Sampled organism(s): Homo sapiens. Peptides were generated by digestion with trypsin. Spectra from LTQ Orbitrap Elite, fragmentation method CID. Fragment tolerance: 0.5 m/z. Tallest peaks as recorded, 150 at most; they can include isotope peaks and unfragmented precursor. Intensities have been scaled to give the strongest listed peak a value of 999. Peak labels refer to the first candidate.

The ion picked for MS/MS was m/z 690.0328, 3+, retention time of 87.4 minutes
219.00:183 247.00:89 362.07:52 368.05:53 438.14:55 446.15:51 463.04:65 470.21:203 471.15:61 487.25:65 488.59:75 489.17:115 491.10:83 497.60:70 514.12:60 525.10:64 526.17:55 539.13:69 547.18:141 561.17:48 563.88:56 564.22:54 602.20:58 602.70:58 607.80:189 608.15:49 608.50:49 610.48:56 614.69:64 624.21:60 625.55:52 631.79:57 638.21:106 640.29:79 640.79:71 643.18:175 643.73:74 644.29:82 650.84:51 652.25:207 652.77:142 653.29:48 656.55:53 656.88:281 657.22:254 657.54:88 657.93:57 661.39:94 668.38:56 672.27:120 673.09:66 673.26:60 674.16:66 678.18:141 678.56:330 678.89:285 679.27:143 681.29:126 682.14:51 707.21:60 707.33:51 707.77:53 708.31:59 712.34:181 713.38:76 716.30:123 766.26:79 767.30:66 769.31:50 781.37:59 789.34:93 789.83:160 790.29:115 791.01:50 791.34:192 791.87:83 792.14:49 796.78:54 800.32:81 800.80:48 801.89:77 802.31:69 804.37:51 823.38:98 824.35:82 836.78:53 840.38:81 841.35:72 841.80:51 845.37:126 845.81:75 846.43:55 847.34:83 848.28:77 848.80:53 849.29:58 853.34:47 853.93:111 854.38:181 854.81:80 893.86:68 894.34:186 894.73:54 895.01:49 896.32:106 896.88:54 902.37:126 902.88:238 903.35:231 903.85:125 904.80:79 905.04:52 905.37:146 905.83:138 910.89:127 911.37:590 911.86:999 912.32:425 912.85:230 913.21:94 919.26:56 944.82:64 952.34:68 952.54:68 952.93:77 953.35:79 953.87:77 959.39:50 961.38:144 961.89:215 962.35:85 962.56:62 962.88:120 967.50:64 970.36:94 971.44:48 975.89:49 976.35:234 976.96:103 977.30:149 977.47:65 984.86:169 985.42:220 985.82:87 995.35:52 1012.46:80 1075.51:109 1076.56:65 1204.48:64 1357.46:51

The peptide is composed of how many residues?
17 residues in total.

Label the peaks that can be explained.
- y15++, 911.37
- b16++, 961.89
- b6-H2O, 712.34
- y14++, 854.38
- y9++, 547.18
- y13++, 790.29
- b4 or b8++, 489.17
- b9 or y9-NH3, 1075.51
- b15++, 896.32
- y3, 438.14

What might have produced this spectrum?
SC(cam)LKLKVFVRPTNSC(cam)MK, probability 98%

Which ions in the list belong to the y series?
y3, y9, y13, y14 and y15.

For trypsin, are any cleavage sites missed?
After K4 and K6; 2 in total.

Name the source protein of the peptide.
Ephrin-A5 (EFNA5, P52803), residues 150 to 166.